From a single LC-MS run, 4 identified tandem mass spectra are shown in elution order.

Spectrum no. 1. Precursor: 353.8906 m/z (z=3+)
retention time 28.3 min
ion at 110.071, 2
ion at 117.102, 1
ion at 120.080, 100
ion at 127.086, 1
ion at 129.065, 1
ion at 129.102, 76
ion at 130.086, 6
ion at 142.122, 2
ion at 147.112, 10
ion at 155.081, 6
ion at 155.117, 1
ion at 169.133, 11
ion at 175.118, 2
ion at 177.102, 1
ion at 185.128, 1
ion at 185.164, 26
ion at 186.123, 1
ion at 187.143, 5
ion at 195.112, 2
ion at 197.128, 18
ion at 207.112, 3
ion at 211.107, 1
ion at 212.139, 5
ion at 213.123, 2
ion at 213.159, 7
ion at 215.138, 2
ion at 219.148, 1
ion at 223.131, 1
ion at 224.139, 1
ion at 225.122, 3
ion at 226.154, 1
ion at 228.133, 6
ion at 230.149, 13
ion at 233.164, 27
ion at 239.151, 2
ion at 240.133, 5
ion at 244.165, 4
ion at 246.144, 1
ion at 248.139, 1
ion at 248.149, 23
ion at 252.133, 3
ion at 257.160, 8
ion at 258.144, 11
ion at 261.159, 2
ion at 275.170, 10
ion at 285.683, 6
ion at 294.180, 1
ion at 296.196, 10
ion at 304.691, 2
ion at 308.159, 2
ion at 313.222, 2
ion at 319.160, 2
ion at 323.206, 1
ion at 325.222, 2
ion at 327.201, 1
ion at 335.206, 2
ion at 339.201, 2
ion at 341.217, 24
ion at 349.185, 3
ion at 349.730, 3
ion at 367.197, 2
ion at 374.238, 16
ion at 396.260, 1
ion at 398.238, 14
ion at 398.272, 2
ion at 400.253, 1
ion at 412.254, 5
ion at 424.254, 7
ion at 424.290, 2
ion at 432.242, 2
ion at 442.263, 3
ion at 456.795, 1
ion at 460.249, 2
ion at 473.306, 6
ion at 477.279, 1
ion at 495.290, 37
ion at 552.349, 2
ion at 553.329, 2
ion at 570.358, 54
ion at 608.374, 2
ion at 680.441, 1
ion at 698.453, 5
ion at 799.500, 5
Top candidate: FITKPVVQK - 0.99
Modifications: none
Calculated mass: 1058.6488 Da
Share of listed intensity explained: 70%
Protein match: Titin (TTN, Q8WZ42)
Residues the ladder does not order: none
Peak labels: imm(F) (120.080) | y1-H2O (129.102) | y1-NH3 (130.086) | y1 (147.112) | int PV-CO (169.133) | int IT-CO (187.143) | int PV (197.128) | int TK-H2O (212.139) | int IT (215.138) | int KP (226.154) | int VQ (228.133) | int TK (230.149) | a2 (233.164) | y2-H2O (257.160) | y2-NH3 (258.144) | b2 (261.159) | y2 (275.170) | y5++ (285.683) | b5++ (294.180) | int PVV (296.196) | int KPV (325.222) | int TKP (327.201) | y6-NH3++ (341.217) | y6++ (349.730) | y3 (374.238) | y7++ (400.253) | int PVVQ (424.254) | int KPVV (424.290) | y8++ (456.795) | y4 (473.306) | y5-NH3 (553.329) | y5 (570.358) | y6 (698.453) | y7 (799.500)

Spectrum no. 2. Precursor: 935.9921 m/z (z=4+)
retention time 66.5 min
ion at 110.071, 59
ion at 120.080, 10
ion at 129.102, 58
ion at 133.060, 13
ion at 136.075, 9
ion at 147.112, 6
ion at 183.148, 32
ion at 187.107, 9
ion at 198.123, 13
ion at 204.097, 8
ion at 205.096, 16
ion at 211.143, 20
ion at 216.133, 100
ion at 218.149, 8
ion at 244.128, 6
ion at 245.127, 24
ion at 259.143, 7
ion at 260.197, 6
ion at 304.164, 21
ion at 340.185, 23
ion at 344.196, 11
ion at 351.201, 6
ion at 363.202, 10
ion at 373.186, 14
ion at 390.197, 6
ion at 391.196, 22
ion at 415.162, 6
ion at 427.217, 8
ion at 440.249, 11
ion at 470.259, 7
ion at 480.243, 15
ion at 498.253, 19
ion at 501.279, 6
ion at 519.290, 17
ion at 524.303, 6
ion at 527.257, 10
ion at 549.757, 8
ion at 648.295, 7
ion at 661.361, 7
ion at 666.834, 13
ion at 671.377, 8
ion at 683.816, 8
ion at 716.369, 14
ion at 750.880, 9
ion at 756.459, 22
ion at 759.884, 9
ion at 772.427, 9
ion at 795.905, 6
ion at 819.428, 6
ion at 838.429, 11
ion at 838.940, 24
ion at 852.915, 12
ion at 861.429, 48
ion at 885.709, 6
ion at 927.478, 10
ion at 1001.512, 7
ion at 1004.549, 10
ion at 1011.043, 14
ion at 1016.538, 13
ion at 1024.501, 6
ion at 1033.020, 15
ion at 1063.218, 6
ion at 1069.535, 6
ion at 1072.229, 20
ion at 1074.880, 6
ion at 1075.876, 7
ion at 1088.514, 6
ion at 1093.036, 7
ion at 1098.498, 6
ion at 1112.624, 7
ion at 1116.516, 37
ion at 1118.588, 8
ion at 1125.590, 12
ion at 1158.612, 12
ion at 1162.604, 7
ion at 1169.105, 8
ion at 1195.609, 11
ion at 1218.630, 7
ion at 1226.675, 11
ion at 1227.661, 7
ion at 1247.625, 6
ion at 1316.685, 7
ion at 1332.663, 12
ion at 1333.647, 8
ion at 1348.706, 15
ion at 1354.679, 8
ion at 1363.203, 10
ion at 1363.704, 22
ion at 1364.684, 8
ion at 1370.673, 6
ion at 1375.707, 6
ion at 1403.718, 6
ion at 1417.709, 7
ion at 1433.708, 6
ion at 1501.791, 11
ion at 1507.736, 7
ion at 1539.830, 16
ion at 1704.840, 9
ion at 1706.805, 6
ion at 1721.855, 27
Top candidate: FGVSKPLESAPIIAEHPFVPPSAPTRPEVYHVSAN - 0.90
Modifications: none
Calculated mass: 3739.9362 Da
Share of listed intensity explained: 40%
Protein match: Titin (TTN, Q8WZ42)
Residues the ladder does not order: F1-G2, P6-A10, P11-I12, I13-E15, P17-V19, P20-Y30, V32-S33
Peak labels: imm(H) (110.071) | imm(F) (120.080) | y1 (133.060) | imm(Y) (136.075) | y2 (204.097) | b2 (205.096) | int GVS (244.128) | b3 (304.164) | int PLE (340.185) | int PFV (344.196) | a4 (363.202) | b4-H2O (373.186) | y4 (390.197) | b4 (391.196) | int PLES (427.217) | int PLESA (498.253) | b5-H2O (501.279) | b5 (519.290) | int PIIAE (524.303) | y5 (527.257) | int PIIAEH (661.361) | y16-NH3++ (852.915) | y16++ (861.429) | b10 (1016.538) | y19++ (1033.020) | b30+++ (1072.229) | y30+++ (1074.880) | y20-NH3++ (1093.036) | b12 (1226.675) | y25-NH3++ (1354.679) | y25++ (1363.203) | y25++ 13C (1363.704) | b15 (1539.830) | y16-NH3 (1704.840) | y16 (1721.855)

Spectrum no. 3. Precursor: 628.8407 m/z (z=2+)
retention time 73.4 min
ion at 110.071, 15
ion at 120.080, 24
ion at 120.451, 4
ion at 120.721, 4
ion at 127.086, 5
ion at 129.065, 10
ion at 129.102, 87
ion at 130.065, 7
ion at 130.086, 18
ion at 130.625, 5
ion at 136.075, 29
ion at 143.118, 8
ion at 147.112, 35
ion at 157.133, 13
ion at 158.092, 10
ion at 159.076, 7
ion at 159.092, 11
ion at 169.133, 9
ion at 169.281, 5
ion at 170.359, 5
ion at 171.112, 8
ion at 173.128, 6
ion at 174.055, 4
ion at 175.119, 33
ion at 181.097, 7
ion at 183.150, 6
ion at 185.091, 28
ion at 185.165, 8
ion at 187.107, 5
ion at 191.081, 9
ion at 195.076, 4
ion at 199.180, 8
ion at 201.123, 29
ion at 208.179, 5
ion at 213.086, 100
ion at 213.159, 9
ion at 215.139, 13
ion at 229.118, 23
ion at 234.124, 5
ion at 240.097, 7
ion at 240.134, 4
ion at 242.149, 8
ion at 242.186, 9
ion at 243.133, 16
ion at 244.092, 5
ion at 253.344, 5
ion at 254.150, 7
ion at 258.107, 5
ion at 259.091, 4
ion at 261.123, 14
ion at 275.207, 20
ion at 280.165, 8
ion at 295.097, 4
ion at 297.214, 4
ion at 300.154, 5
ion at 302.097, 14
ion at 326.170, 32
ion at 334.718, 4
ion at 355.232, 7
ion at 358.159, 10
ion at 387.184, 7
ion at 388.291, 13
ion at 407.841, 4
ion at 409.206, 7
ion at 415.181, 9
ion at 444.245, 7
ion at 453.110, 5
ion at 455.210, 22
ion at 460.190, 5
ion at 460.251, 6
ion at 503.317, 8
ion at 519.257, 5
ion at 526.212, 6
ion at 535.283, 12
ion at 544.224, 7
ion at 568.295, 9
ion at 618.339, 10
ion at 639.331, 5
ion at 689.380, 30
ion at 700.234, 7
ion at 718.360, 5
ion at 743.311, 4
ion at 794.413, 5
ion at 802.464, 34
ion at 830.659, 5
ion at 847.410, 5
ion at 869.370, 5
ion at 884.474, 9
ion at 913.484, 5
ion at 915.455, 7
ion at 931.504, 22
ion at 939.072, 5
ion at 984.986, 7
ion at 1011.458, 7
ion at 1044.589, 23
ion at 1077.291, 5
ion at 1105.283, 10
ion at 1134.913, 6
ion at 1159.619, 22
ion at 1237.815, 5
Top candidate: PDLELADDLKK - 0.99
Modifications: none
Calculated mass: 1255.6660 Da
Share of listed intensity explained: 47%
Protein match: Titin (TTN, Q8WZ42)
Residues the ladder does not order: none
Peak labels: y1-H2O (129.102) | y1-NH3 (130.086) | y1 (147.112) | a2 (185.091) | b2-H2O (195.076) | b2 (213.086) | y2 (275.207) | int LAD (300.154) | int ADD (302.097) | b3 (326.170) | int DLE (358.159) | y3 (388.291) | int LADD (415.181) | b4 (455.210) | y4 (503.317) | b5 (568.295) | y5 (618.339) | b6 (639.331) | y6 (689.380) | y7 (802.464) | y8 (931.504) | y9 (1044.589) | y10 (1159.619)

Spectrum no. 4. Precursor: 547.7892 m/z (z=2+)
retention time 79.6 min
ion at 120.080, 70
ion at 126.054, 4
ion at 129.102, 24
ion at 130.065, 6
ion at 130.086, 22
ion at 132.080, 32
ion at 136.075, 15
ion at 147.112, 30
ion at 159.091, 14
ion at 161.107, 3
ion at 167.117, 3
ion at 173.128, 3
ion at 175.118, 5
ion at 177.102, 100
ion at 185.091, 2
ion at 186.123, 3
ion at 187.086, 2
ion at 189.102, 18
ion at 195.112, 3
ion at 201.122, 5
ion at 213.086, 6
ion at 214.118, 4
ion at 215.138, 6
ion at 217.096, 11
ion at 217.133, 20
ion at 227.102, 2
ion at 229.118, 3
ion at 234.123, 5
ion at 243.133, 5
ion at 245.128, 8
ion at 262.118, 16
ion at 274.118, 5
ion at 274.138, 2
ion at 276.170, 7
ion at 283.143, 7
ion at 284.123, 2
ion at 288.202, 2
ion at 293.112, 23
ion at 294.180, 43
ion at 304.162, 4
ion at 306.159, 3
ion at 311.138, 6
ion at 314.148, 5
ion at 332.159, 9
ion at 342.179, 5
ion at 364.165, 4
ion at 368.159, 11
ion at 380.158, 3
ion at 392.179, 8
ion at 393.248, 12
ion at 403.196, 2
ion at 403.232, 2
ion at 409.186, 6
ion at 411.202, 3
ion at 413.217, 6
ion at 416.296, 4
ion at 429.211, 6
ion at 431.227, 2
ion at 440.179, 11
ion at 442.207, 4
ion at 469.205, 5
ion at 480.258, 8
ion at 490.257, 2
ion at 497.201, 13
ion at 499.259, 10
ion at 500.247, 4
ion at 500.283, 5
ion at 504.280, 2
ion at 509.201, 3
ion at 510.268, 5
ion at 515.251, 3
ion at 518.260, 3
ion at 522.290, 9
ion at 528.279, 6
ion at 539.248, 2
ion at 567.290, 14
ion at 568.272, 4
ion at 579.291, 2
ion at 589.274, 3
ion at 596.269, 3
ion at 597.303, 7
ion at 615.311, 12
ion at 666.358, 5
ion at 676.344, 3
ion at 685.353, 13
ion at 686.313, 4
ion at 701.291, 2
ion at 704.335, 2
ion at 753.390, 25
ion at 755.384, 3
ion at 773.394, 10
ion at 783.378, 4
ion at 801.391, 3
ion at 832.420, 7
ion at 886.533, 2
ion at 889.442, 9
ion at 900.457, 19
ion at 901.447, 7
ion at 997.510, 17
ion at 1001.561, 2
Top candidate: PPFSVSWFK - 0.99
Modifications: none
Calculated mass: 1093.5597 Da
Share of listed intensity explained: 58%
Protein match: Titin (TTN, Q8WZ42)
Residues the ladder does not order: none
Peak labels: imm(F) (120.080) | y1-H2O (129.102) | y1-NH3 (130.086) | y1 (147.112) | imm(W) (159.091) | a2 (167.117) | b2-H2O (177.102) | b2 (195.112) | int PF-CO (217.133) | int PF (245.128) | int SW (274.118) | int SVS (274.138) | y2-H2O (276.170) | y2 (294.180) | int PFS-H2O (314.148) | int PFS (332.159) | b3 (342.179) | b4-H2O (411.202) | b4 (429.211) | int PFSV (431.227) | y3 (480.258) | y8-H2O++ (490.257) | y8++ (499.259) | a5 (500.283) | b5-H2O (510.268) | int PFSVS (518.260) | b5 (528.279) | y4 (567.290) | b6-H2O (597.303) | b6 (615.311) | y5 (666.358) | int PFSVSW (704.335) | y6 (753.390) | a7 (773.394) | b7-H2O (783.378) | b7 (801.391) | y7 (900.457) | y8 (997.510)

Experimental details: Origin (species): Homo sapiens. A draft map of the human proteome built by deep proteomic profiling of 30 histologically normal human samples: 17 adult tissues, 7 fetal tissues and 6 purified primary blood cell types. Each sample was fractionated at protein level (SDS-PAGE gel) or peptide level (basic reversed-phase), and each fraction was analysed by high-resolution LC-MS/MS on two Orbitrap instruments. Experimental condition: clinical group: histologically normal; time: adult; material: heart; extract: SDS-PAGE gel protein fractionation; method: gel fractionation, LTQ Orbitrap Elite; fraction: 04. Tandem mass spectra were obtained by HCD.